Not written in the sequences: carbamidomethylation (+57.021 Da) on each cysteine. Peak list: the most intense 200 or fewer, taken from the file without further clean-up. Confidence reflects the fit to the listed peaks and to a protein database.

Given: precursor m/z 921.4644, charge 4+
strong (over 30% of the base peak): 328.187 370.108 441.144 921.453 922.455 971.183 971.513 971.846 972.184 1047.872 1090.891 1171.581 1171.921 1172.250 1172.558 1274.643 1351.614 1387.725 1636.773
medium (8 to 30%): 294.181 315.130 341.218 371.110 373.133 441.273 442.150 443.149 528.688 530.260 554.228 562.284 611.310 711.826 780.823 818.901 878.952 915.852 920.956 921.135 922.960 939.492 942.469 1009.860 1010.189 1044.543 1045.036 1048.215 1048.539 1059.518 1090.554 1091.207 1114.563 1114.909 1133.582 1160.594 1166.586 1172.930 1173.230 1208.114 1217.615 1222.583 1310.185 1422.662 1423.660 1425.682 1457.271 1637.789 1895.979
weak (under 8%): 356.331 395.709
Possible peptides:
  AVN(deam)GAENDPFVRPNLPQLLTLAEYHEQEEIFK (confidence 65%)
  AVNGAEN(deam)DPFVRPNLPQLLTLAEYHEQEEIFK (confidence 15%)
  AVNGAENDPFVRPN(deam)LPQLLTLAEYHEQEEIFK (confidence 10%)
The site of the modification is ambiguous.
Source protein: Serine/threonine-protein kinase tousled-like 1 (TLK1, Q9UKI8)
Ions assigned for the first candidate: 294.181 y2, 315.130 int. AEN, 373.133 int. N(deam)GAE, 530.260 y8++, 711.826 y11++, 818.901 y13++, 971.183 y24+++, 971.513 y24+++ M+1, 971.846 y24+++ M+2, 972.184 y24+++ M+3, 1044.543 y17++, 1045.036 y17++ M+1, 1059.518 y8, 1090.554 y27+++, 1090.891 y27+++ M+1, 1171.581 y30+++, 1171.921 y30+++ M+1, 1172.250 y30+++ M+2, 1222.583 y9, 1351.614 y10, 1422.662 y11, 1636.773 y13, 1637.789 y13 M+1

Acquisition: The biological source of the sample is Homo sapiens. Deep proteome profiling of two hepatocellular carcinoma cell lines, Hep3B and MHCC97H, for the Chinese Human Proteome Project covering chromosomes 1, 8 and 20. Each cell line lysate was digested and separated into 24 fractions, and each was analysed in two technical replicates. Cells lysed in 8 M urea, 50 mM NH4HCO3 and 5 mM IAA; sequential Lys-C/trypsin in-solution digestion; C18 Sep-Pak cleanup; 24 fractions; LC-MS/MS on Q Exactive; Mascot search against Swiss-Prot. The sample: run type: fraction series; strain: MHCC97H; material: cells; health: hepatocellular carcinoma; method: Q Exactive, data-dependent LC-MS/MS; fraction: fraction 10. Fragmentation: HCD.